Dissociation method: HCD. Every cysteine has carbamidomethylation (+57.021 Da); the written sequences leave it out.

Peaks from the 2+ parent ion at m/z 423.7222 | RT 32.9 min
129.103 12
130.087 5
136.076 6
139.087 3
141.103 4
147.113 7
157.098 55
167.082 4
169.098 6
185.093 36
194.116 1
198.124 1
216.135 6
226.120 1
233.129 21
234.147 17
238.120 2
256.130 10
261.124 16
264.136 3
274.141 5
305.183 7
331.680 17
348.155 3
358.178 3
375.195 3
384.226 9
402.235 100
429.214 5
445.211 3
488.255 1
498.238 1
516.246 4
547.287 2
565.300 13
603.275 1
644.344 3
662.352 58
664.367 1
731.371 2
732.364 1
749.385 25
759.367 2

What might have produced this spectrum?
PSPYPASK (prob. 0.99)

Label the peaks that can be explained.
129.10 (y1-H2O), 130.09 (y1-NH3), 136.08 (imm(Y)), 141.10 (int PA-CO), 147.11 (y1), 157.10 (a2), 167.08 (b2-H2O), 169.10 (int PA), 185.09 (b2), 216.14 (y2-H2O), 233.13 (int PY-CO), 234.15 (y2), 238.12 (int PAS-H2O), 256.13 (int PAS), 261.12 (int PY), 264.14 (b3-H2O), 305.18 (y3), 331.68 (y6++), 348.16 (int SPY), 358.18 (int PYP), 375.20 (y7++), 384.23 (y4-H2O), 402.24 (y4), 429.21 (int PYPA), 445.21 (b4), 516.25 (int PYPAS), 547.29 (y5-H2O), 565.30 (y5), 644.34 (y6-H2O), 662.35 (y6), 731.37 (y7-H2O), 732.36 (y7-NH3), 749.39 (y7)

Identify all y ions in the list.
y1, y2, y3, y4, y5, y6 and y7.

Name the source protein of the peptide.
DDB1- and CUL4-associated factor 4 (DCAF4, Q8WV16), residues 453 to 460.